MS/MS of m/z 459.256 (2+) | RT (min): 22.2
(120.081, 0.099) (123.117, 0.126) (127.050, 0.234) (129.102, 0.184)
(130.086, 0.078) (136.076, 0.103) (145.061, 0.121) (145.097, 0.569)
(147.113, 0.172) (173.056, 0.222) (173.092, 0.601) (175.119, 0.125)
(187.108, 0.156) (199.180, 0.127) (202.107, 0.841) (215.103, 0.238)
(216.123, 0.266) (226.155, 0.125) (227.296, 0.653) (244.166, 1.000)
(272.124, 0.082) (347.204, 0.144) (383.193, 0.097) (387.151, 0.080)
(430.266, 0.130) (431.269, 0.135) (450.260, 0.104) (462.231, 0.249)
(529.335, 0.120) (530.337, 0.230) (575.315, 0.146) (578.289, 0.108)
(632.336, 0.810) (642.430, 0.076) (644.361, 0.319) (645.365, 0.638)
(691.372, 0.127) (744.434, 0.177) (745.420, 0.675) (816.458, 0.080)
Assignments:
- 145.097: a2
- 173.092: b2
- 175.119: y1
- 347.204: y3
- 462.231: y4
- 575.315: y5
- 632.336: y6
- 745.420: y7
- 816.458: y8
Top candidate: TALGIDTAR
ID confidence: 99%
Formula: C38H68N12O14; Theoretical neutral mass: 916.4978 Da; Matched intensity: 32%; Bond coverage: 7 of 8; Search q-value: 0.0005; Protein match: Integrin alpha-1 (ITGA1, P56199); Neutral mass: 916.497 Da; Peptide ends: one end was not made by the enzyme; Stretches of unproven order: T7-A8

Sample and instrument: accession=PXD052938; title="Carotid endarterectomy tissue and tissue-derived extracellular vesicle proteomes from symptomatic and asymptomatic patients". The sample under study is from Homo sapiens. Peptides were produced with trypsin as the protease. Fragmentation: HCD; instrument: Orbitrap Exploris 480.